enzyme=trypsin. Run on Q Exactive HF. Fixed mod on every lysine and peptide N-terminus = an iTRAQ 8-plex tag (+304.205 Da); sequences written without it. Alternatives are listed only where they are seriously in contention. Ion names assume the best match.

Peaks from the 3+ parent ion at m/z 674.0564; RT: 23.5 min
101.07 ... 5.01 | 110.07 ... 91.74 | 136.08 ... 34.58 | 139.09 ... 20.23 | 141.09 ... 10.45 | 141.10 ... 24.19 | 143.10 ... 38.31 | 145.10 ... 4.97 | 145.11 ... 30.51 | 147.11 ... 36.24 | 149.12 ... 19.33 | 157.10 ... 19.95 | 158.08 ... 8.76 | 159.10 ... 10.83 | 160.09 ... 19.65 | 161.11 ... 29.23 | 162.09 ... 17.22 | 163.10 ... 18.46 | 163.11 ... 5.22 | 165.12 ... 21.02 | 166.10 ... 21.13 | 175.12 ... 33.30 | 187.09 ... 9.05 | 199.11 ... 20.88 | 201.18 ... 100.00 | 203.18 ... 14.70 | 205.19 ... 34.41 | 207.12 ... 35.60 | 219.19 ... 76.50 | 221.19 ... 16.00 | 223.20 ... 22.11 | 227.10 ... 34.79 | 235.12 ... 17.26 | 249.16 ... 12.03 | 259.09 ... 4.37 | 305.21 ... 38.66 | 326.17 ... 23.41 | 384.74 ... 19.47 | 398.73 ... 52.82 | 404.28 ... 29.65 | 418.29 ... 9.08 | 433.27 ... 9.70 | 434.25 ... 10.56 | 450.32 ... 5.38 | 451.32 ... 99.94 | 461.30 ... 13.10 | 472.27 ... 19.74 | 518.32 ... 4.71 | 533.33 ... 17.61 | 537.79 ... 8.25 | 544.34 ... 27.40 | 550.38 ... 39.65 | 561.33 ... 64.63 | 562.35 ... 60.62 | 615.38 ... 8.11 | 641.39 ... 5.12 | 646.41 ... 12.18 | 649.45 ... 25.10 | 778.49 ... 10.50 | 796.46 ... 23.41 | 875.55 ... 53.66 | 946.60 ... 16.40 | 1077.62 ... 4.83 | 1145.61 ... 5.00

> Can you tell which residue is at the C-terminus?
It is lysine (K).

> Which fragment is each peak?
451.32 [y1], 110.07 [imm H], 562.35 [b3], 875.55 [y5], 398.73 [b5++], 550.38 [y2], 305.21 [tag ion], 404.28 [b1], 544.34 [b3-H2O], 649.45 [y3], 326.17 [int(PEV)], 796.46 [b5], 472.27 [b6++], 946.60 [y6], 461.30 [b2], 778.49 [y4], 537.79 [b7++], 641.39 [b4-H2O], 1145.61 [b8], 1077.62 [y7]

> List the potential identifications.
1) VGTPHFMAPEVVK (prob. 99%)

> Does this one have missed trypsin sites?
No, none.

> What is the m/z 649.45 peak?
m/z 649.45 is due to y3, that is, the last 3 residues (VVK), charge 1+.

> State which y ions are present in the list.
y1, y2, y3, y4, y5, y6 and y7.

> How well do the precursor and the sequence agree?
Computed m/z 674.0552, giving +1.8 ppm error.